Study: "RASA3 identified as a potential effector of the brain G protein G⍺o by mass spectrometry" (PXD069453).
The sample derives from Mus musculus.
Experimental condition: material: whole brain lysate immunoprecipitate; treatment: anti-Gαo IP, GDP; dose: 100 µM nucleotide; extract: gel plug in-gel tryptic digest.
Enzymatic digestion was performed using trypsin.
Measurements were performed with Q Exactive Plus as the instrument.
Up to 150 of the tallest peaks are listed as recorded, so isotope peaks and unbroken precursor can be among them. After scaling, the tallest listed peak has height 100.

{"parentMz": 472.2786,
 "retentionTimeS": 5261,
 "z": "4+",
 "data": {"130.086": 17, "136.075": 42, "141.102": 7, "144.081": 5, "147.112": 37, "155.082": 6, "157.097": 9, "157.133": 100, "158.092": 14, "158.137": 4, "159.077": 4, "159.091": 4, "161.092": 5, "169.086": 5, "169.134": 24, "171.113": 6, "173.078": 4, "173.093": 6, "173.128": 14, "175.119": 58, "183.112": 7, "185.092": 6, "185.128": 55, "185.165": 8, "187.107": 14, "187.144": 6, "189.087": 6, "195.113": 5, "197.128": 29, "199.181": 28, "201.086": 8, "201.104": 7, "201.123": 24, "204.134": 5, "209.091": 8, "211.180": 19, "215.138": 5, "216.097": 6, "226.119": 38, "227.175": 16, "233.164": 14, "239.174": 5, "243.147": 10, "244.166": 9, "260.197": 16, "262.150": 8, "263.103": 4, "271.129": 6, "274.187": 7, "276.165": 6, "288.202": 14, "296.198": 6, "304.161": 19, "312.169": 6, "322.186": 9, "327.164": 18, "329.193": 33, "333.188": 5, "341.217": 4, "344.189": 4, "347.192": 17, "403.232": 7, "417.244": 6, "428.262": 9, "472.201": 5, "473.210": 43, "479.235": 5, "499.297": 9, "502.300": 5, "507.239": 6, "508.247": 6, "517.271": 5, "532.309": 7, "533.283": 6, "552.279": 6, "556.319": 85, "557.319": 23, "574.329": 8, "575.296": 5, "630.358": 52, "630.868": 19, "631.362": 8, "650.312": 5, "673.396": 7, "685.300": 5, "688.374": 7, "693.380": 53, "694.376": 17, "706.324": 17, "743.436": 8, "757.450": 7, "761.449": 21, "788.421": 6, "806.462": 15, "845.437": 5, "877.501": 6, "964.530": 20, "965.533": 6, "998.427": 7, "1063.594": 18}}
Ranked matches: {"ALVTNKPVVSALHGAVPGR": "99%"}
PTMs: none
Elemental formula: C84H144N26O23
Monoisotopic mass: 1885.0898 Da
Precursor mass error: -2.4 ppm
Share of listed intensity explained: 53%
Bonds covered: 12 of 18
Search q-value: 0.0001
Species: Mus musculus
Fragment assignments:
mz,ion
155.08,internal PG
157.13,a2
158.09,y1-NH3
158.14,a2 M+1
159.08,internal SA
169.13,internal PV-CO
171.11,internal AV
173.13,internal VT-CO
175.12,y1
183.11,internal VT-H2O
185.13,b2
187.11,internal VS
197.13,internal PV
201.12,internal VT
216.10,internal TN
243.15,internal NK
296.20,internal PVV
312.17,y3-NH3
322.19,y10+++
329.19,y3
347.19,y7++
428.26,y4
499.30,b5
532.31,y11++
556.32,y6
557.32,y6 M+1
630.36,y13++
693.38,y7
694.38,y7 M+1
806.46,y8
877.50,y9
964.53,y10
965.53,y10 M+1
1063.59,y11